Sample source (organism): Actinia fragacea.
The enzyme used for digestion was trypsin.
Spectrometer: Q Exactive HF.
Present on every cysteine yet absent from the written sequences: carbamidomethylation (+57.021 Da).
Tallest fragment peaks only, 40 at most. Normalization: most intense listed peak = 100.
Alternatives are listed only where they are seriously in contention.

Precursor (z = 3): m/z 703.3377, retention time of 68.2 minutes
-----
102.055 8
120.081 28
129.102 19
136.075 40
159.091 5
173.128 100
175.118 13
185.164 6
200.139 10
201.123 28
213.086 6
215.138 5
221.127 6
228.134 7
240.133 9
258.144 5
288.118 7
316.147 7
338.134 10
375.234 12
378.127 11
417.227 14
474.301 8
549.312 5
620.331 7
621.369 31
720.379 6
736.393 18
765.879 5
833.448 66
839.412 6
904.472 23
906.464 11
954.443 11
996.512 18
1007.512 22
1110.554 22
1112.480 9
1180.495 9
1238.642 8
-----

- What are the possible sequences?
  SLDDFYEKNYPDFVSLR
Reliability: confident
Lower-ranked matches: none found

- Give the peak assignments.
  173.128  a2
833.448  y7
136.075  Imm-Y
621.369  y5
201.123  b2
120.081  Imm-F
1110.554  y9
736.393  y6
996.512  y8
417.227  y7²⁺
175.118  y1
375.234  y3
378.127  internal DDF
954.443  y15²⁺
1112.480  b9
240.133  internal EK-H2O
1238.642  y10
102.055  Imm-E
474.301  y4
316.147  b3
839.412  y13²⁺
213.086  internal PD
765.879  y12²⁺
258.144  internal EK

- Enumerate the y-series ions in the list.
  y1, y3, y4, y5, y6, y7, y8, y9, y10, y12, y13 and y15.

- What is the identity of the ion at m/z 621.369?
  For m/z 621.369, the assignment is y5: the last 5 residues (FVSLR), charge 1+.

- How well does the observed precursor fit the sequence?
  That is an error of +0.7 ppm, since the calculated m/z is 703.3372.

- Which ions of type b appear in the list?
  b2, b3 and b9.